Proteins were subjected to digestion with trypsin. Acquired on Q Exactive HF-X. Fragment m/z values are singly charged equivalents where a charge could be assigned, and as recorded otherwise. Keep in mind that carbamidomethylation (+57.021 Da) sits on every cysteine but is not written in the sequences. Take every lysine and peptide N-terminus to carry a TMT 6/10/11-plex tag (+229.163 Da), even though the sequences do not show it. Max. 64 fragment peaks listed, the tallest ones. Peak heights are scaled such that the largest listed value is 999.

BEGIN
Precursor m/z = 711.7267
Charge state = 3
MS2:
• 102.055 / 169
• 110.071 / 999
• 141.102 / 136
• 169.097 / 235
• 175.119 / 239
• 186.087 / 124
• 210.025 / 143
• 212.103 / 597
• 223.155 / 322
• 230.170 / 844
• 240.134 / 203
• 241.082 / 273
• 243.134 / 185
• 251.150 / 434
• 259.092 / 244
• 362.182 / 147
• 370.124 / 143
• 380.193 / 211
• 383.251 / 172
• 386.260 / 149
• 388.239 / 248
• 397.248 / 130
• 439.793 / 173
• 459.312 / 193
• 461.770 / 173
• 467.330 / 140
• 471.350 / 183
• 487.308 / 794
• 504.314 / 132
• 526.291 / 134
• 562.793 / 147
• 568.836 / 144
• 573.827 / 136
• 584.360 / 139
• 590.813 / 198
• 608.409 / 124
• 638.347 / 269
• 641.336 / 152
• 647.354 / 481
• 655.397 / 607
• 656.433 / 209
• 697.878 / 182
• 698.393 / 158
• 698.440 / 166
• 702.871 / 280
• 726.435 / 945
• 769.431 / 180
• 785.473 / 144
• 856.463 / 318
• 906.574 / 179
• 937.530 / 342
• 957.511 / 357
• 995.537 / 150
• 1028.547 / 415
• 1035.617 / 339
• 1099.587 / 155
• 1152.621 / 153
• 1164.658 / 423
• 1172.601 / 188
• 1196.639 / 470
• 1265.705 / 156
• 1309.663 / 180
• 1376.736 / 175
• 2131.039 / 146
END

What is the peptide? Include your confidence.
ASVPAAPNPAATSATSVHVR [near certain, 99%]

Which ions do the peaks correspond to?
175.119: y1, 698.393: y6, 769.431: y7, 856.463: y8, 957.511: y9, 1028.547: y10, 1099.587: y11, 1196.639: y12, 388.239: b2, 487.308: b3, 584.360: b4, 655.397: b5, 726.435: b6, 937.530: b8, 459.312: a3, 698.440: a6, 240.134: internal-PAA, 380.193: internal-APNP, 110.071: immonium H, 230.170: intact tag